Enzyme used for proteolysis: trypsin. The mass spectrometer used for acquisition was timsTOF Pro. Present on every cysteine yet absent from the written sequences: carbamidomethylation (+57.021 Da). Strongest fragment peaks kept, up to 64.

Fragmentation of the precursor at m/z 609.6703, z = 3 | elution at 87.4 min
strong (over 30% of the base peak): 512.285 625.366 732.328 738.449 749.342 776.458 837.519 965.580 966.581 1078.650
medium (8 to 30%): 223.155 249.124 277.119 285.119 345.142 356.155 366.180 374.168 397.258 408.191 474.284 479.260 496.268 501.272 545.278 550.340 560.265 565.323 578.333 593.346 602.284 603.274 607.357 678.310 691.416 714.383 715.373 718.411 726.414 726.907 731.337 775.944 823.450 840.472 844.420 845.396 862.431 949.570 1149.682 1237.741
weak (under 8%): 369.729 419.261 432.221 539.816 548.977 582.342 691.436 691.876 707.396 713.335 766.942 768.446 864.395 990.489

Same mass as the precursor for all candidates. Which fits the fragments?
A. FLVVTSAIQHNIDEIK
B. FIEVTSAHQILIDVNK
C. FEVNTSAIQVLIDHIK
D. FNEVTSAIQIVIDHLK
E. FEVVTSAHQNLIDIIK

C, peptide FEVNTSAIQVLIDHIK.

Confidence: 99%
Ion assignments: 738.45 = y6; 625.37 = y5; 837.52 = y7; 749.34 = b7; 512.29 = y4; 732.33 = b7-17; 965.58 = y8; 1078.65 = y9; 249.12 = a2; 731.34 = b7-18; 366.18 = internal IDH; 775.94 = y14^2; 479.26 = internal LIDH; 607.36 = y5-18; 678.31 = b6; 277.12 = b2; 474.28 = y8-18^2; 397.26 = y3; 726.41 = y13^2; 862.43 = b8; 840.47 = y15^2; 374.17 = internal NTSA; 844.42 = b8-18; 845.40 = b8-17; 419.26 = y7^2; 766.94 = y14-18^2; 369.73 = y6^2; 990.49 = b9